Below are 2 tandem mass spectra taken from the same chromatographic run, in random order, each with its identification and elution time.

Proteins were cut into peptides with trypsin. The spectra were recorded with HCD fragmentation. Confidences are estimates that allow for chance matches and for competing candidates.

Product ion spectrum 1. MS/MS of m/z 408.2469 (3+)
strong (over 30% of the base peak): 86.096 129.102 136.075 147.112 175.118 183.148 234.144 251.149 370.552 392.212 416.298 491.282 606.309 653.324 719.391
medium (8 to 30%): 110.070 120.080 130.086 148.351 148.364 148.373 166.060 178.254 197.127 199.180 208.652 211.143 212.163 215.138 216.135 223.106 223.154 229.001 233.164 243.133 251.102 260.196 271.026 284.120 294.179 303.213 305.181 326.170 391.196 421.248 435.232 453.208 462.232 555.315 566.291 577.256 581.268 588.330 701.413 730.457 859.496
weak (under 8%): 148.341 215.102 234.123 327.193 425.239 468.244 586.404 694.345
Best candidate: IHLESGGILKR
Reliability: 0.99
Other possibilities: n/a
Peak assignments:
y1: 175.118
y2: 303.213
y3: 416.298
y3++: 208.652
y5: 586.404
y7: 730.457
y8: 859.496
y10++: 555.315
y10+++: 370.552
b2: 251.149
b7: 694.345
y8-H2O++: 421.248
a2: 223.154
L/I immonium: 86.096
H immonium: 110.070
Recorded at 63.1 min

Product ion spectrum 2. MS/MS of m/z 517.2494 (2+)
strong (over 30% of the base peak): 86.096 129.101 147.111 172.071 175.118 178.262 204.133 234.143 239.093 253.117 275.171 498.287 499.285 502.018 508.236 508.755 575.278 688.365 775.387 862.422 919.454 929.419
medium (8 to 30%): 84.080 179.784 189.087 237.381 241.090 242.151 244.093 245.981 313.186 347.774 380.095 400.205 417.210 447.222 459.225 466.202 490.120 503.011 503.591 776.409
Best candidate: NGSSLQNADK
Reliability: 0.99
Other possibilities: n/a
Peak assignments:
y1: 147.111
y4: 447.222
y5: 575.278
y6: 688.365
y7: 775.387
y8: 862.422
y9: 919.454
b2: 172.071
b5: 459.225
y1-H2O: 129.101
b3-H2O: 241.090
prec-H2O++: 508.236
K-NH3 immonium: 84.080
L/I immonium: 86.096
Recorded at 38.7 min